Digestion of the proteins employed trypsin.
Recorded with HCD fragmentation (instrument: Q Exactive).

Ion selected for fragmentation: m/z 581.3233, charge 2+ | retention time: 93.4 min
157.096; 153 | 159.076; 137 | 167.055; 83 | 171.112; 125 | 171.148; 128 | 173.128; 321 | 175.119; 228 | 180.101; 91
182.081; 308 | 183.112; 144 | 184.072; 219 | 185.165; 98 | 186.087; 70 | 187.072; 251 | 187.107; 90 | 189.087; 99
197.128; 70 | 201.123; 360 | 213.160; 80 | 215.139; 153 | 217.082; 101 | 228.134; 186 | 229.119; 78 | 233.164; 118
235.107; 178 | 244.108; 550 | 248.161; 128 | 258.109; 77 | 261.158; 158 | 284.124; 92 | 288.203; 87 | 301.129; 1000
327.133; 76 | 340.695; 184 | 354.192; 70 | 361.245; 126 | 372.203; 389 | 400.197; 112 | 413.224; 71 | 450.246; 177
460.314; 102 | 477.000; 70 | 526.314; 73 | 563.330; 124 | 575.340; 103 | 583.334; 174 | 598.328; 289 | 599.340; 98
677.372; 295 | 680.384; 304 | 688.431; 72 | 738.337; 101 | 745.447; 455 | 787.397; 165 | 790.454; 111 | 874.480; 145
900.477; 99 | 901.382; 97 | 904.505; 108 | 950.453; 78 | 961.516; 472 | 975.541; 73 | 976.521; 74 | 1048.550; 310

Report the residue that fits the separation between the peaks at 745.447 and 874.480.
The spacing of 129.033 matches glutamate (E), whose residue mass is 129.043.

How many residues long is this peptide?
The peptide is 11 residues long.

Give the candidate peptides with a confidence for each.
LSSEGLDVLTK (0.99)

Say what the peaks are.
{"a2+": 173.13, "b2-H2O+": 183.11, "b2+": 201.12, "y2+": 248.16, "y3+": 361.25, "y4+": 460.31, "y5+": 575.34, "y6+": 688.43, "y7+": 745.45, "y8+": 874.48, "y9+": 961.52, "y10+": 1048.55}

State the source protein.
Uncharacterized protein aq_805 (aq_805, O66989), residues 89 to 99.